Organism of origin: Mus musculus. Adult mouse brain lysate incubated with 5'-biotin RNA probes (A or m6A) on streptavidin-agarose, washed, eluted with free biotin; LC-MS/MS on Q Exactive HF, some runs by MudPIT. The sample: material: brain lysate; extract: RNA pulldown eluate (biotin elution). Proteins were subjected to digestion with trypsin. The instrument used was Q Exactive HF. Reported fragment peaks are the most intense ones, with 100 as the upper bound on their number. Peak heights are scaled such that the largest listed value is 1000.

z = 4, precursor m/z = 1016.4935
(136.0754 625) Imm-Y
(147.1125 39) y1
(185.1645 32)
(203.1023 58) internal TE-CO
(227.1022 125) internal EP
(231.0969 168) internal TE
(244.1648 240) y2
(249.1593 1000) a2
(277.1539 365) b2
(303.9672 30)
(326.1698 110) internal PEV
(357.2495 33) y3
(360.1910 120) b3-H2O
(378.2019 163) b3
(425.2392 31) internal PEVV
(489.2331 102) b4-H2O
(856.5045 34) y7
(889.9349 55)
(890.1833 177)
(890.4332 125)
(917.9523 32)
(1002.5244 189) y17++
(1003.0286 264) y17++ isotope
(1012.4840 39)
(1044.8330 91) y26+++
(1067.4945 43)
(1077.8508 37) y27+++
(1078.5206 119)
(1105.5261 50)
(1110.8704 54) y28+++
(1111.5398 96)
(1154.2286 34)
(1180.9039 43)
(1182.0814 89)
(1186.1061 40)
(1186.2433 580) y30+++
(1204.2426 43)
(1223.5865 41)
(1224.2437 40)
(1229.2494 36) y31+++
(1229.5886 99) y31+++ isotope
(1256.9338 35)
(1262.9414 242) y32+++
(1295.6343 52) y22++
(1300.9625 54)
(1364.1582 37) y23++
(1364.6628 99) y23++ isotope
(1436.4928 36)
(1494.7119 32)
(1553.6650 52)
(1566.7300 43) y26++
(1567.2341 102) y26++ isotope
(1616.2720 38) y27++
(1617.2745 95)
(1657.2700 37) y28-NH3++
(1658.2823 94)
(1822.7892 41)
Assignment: YITEPEVVFEEHEVNEDIRPMTAFESDKEIELPK
Certainty: highly likely, 90%
Other possibilities: nothing close
Modifications: none; Elemental formula: C181H276N42O62S; Calculated monoisotopic mass: 4061.9456 Da; Matched intensity: 77%; Bond coverage: 13 of 33; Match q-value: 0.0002; Protein match: G-rich sequence factor 1 (Grsf1, Q8C5Q4); Protein's organism: Mus musculus; Measured neutral mass: 4061.945 Da; Stretches of unproven order: Y1-I2, P5-E6, F9-E11, E13-D17, I18-D27, K28-E31